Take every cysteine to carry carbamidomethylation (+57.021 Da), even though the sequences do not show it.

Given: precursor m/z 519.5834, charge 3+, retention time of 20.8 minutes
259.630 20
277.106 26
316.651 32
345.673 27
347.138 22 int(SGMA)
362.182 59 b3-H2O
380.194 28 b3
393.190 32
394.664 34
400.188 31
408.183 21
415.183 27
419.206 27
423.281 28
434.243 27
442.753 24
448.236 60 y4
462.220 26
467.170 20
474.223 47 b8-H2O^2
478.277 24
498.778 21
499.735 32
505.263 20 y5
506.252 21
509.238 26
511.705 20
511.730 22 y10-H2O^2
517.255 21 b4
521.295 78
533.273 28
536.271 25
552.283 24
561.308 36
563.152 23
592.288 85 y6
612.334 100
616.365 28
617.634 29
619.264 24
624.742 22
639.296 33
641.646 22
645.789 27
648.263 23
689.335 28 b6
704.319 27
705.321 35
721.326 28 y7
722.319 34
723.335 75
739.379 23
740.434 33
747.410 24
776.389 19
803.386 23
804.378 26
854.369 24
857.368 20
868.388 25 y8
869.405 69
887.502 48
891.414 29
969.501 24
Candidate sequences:
* HLEHATFESGMAAR [0.99]
Modified residues: none; Precursor error: +5.3 ppm; Share of listed intensity explained: 22%; Backbone bonds with an ion: 7 of 13; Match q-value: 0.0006; Observed mass: 1555.728 Da; Order not shown by the fragments: H1-E3, A5-T6, M11-R14

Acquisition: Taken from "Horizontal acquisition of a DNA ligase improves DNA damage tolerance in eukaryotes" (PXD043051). Organism of origin: Adineta vaga. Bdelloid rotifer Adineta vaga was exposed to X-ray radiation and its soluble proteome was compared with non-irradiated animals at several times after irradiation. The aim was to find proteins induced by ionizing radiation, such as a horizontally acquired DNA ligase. Sample details: material: whole animal soluble protein extract. Proteins were subjected to digestion with trypsin. The mass spectrometer was timsTOF Pro.